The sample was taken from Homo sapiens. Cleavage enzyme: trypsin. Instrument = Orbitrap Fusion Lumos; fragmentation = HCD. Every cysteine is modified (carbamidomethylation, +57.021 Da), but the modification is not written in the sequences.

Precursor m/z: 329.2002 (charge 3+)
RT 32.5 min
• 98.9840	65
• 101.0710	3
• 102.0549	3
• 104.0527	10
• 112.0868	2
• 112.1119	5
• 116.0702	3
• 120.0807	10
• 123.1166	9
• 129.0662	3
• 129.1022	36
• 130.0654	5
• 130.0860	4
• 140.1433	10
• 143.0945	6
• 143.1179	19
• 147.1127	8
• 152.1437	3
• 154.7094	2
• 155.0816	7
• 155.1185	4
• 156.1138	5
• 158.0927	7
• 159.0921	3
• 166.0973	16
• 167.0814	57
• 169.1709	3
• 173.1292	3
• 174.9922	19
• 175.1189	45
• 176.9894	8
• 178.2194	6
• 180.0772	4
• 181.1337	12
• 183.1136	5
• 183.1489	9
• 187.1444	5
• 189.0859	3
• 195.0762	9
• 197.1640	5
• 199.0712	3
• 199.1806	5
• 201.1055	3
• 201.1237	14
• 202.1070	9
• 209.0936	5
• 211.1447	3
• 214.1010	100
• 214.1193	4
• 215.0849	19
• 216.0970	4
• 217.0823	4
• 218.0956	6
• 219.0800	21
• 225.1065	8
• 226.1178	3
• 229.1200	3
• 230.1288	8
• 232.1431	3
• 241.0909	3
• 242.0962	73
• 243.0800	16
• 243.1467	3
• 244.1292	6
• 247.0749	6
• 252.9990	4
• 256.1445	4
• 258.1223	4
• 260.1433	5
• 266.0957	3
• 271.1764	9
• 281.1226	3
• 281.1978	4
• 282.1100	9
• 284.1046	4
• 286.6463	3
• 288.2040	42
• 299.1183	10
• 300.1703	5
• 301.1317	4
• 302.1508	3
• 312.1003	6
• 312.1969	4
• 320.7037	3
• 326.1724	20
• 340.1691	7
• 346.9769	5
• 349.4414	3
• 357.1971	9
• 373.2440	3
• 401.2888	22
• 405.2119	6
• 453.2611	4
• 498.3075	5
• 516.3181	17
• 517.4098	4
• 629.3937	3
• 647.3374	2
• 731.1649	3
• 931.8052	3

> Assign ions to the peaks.
  175.1189 y1
  288.2040 y2
  401.2888 y3
  516.3181 y4
  629.3937 y5
  260.1433 b2
  357.1971 b3
  158.0927 y1-NH3
  271.1764 y2-NH3
  498.3075 y4-H2O
  340.1691 b3-NH3
  104.0527 immonium M
  112.0868 immonium R-NH3

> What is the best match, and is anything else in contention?
KMPLDILR - 0.99

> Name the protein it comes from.
Ras-related protein Rab-12 (RAB12, Q6IQ22), residues 207 to 214.